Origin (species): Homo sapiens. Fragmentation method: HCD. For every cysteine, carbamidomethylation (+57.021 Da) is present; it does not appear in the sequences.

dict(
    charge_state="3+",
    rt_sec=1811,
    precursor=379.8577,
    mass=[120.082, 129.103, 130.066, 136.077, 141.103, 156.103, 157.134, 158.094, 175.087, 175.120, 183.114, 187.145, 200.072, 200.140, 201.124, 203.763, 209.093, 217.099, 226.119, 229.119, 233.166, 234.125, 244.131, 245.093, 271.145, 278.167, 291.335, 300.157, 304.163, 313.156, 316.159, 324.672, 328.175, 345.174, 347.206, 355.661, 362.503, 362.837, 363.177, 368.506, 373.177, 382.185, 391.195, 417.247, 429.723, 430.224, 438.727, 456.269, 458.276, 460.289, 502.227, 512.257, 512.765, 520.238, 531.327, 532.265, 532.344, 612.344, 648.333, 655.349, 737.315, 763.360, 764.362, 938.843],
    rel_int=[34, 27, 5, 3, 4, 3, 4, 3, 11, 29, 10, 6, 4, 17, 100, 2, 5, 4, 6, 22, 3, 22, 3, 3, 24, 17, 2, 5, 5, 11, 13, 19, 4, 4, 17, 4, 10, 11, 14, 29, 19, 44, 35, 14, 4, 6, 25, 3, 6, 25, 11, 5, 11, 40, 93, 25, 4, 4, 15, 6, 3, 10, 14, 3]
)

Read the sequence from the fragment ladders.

The 3+ precursor ion, m/z 379.8577, has neutral mass 1136.551 Da.

y-ion series, C-terminus onward, starting at 19.018 (water plus a proton):
y1 175.120: +156.102 = R
y2 304.163: +129.043 = E
y3 391.195: +87.032 = S
y4 520.238: +129.043 = E
y5 648.333: +128.095 = K
y6 763.360: +115.027 = D
Delta mass, final y ion to intact peptide (MH+): 374.20 = a stretch of undetermined residues

So far the sequence reads [gap 374.20]DKESER, with masses in place of the unread parts.

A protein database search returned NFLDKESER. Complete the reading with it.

- NFL: calculated 374.195, observed 374.20
Total: 1136.546 Da calculated, 1136.551 Da from the precursor.

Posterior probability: 0.99
Annotated peaks:
| m/z | ion |
|---|---|
| 120.082 | Imm-F |
| 158.094 | y1-NH3 |
| 175.120 | y1 |
| 234.125 | a2 |
| 245.093 | b2-NH3 |
| 304.163 | y2 |
| 316.159 | y5-NH3++ |
| 324.672 | y5++ |
| 347.206 | a3 |
| 382.185 | y6++ |
| 391.195 | y3 |
| 429.723 | y7-H2O++ |
| 438.727 | y7++ |
| 502.227 | y4-H2O |
| 512.257 | y8++ |
| 520.238 | y4 |
| 648.333 | y5 |
| 763.360 | y6 |